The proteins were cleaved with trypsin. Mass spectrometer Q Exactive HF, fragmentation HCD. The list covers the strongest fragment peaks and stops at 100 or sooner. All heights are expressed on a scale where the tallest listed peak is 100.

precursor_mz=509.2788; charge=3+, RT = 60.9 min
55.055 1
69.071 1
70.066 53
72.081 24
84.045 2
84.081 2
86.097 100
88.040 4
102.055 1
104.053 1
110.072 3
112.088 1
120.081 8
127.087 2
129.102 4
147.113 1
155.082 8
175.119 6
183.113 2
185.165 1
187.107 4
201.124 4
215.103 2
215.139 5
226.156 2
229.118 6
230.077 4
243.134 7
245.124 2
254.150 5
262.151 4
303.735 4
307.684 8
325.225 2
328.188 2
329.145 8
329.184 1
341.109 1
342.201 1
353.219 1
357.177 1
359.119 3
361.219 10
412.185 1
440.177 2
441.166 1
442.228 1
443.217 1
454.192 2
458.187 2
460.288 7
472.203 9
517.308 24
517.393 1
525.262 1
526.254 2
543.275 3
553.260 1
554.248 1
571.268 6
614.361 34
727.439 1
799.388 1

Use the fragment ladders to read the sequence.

The precursor ion (m/z 509.2788, charge 3+) has a neutral mass of 1524.815 Da.

We read the y series from the C-terminus, starting from water plus a proton (19.018):
y1 175.119: +156.101 = R
y2 262.151: +87.032 = S
y3 361.219: +99.068 = V
y4 460.288: +99.069 = V
y5 517.308: +57.020 = G
y6 614.361: +97.053 = P
y7 727.439: +113.078 = L/I
Intact peptide (MH+) less the final y ion: 798.38 = a gap, not read here

b series | from N-terminus | start H+ (1.007):
b2 243.134: +242.127 = a gap (could be E + L/I, or K + N, in either order)
b3 357.177: +114.043 = N
b4 472.203: +115.026 = D
b5 571.268: +99.065 = V
b7 799.388: +228.120 = a gap (could be D + L/I, or E + V, in either order)

So far the sequence reads [gap 242.127]NDV[gap 228.120]LPGVVSR, with masses in place of the unread parts. L is written for L/I.

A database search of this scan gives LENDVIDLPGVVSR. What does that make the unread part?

- LE: calculated 242.127, observed 242.127
- ID: calculated 228.111, observed 228.120
Calculated mass 1524.815 Da; observed 1524.815 Da.

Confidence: 99%
Interpreted peaks:
70.066 → immonium P
72.081 → immonium V
84.045 → immonium E-18
86.097 → immonium L/I
88.040 → immonium D
102.055 → immonium E
112.088 → immonium R-17
127.087 → internal-PG-28
155.082 → internal-PG
175.119 → y1
187.107 → internal-VS
201.124 → internal-ID-28
215.103 → internal-DV
215.139 → a2
229.118 → internal-ID
230.077 → internal-ND
243.134 → b2
245.124 → y2-17
254.150 → internal-PGV
262.151 → y2
307.684 → y6^2
328.188 → internal-DVI
329.145 → internal-NDV
329.184 → a3
341.109 → internal-END-18
342.201 → internal-IDL
353.219 → internal-PGVV
357.177 → b3
359.119 → internal-END
361.219 → y3
442.228 → internal-NDVI
443.217 → internal-DVID
454.192 → b4-18
458.187 → internal-ENDV
460.288 → y4
472.203 → b4
517.308 → y5
543.275 → a5
553.260 → b5-18
554.248 → b5-17
571.268 → b5
614.361 → y6
727.439 → y7
799.388 → b7